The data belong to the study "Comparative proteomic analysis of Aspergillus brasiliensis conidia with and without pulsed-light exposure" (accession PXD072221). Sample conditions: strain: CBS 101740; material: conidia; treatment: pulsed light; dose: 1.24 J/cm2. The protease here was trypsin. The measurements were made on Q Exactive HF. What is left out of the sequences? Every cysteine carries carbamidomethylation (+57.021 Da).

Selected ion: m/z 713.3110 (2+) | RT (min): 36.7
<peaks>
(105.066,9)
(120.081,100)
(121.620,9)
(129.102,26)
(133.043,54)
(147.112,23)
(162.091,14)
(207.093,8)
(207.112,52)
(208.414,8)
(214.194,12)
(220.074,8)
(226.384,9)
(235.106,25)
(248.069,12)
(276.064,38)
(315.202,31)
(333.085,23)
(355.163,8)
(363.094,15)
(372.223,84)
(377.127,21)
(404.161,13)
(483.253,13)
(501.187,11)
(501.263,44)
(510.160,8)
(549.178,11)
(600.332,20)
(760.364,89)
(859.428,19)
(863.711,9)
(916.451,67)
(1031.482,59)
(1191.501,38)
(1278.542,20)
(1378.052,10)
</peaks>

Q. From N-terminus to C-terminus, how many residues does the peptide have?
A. It contains 13 residues.

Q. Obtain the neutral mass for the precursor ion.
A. Applying (m/z − 1.00728) × 2 yields 1424.607 Da.

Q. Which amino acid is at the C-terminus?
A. Lysine (K)

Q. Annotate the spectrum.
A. 147.112 [y1] | 315.202 [y3] | 372.223 [y4] | 501.263 [y5] | 600.332 [y6] | 760.364 [y7] | 859.428 [y8] | 916.451 [y9] | 1031.482 [y10] | 1191.501 [y11] | 1278.542 [y12] | 235.106 [b2] | 510.160 [b4] | 129.102 [y1-H2O] | 483.253 [y5-H2O] | 377.127 [b3-H2O] | 549.178 [b5-H2O] | 207.112 [a2] | 220.074 [internal SC-CO] | 248.069 [internal SC] | 276.064 [internal CD] | 333.085 [internal CDG] | 363.094 [internal SCD] | 120.081 [imm(F)] | 133.043 [imm(C(cam))]

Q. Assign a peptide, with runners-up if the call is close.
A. FSCDGVCVEGPAK
Conf.: 0.99
Other possibilities: nothing close

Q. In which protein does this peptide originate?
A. Rieske domain-containing protein (ASPBRDRAFT_43625, A0A1L9UKJ0), residues 507 to 519.

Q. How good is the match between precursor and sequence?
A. The m/z should be 713.3105 in theory, so the error is +0.7 ppm.